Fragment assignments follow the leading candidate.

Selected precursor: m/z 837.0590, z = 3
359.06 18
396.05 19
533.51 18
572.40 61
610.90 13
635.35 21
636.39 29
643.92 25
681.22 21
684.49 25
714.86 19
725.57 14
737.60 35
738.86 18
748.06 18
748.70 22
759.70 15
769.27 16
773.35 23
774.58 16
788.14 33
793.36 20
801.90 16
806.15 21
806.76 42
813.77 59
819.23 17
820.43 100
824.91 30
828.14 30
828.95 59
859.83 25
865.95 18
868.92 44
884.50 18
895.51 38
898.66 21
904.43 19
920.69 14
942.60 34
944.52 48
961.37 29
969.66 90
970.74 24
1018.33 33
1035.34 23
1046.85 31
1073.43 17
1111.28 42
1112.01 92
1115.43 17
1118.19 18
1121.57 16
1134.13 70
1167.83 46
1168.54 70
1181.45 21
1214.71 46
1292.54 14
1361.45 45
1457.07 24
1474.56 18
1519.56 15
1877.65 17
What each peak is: 969.66 -> y16++, 1134.13 -> y19++, 572.40 -> b5 or b10++, 813.77 -> y13++, 1214.71 -> b11, 1167.83 -> b20++, 1111.28 -> b19++, 859.83 -> b15++, 1035.34 -> y8, 773.35 -> y6-H2O, 681.22 -> b12++, 1474.56 -> b13, 533.51 -> y4, 748.06 -> y12++, 884.50 -> b8, 920.69 -> y7 or y15++
Plausible peptides:
1. IEITDPSQMQAFLDEEENMLR	0.99
Modifications: none; Molecular formula: C106H169N27O39S2; Calculated monoisotopic mass: 2508.1512 Da; Matched intensity: 30%; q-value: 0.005; Observed mass: 2508.155 Da; Residues the ladder does not order: I1-E2, I3-D5, P6-Q8, Q10-A11, D14-E15, N18-M19

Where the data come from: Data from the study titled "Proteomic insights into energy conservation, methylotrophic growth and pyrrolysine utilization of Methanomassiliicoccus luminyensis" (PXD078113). Derived from Methanomassiliicoccus luminyensis B10. The study compares the proteome of the hydrogen-dependent methylotrophic methanogen Methanomassiliicoccus luminyensis grown on different methyl substrates (methanol, methanol plus acetate, methanol plus trimethylamine, trimethylamine alone) in triplicate cultures. It examines methyltransferases, energy conservation complexes and pyrrolysine utilization, including amber codon readthrough. Recorded for this sample: strain: B10 (DSM 25720); material: cell pellet; medium: Mpt1 medium with 16.7 mM trimethylamine; setting: anoxic batch culture, H2/CO2 80:20, 37 °C, dark; time: early exponential growth phase; extract: whole-cell protein, SDS-PAGE in-gel digest. The digesting enzyme was trypsin. Acquisition: CID on LTQ Orbitrap. Expect fragment mass errors of up to 0.5 m/z.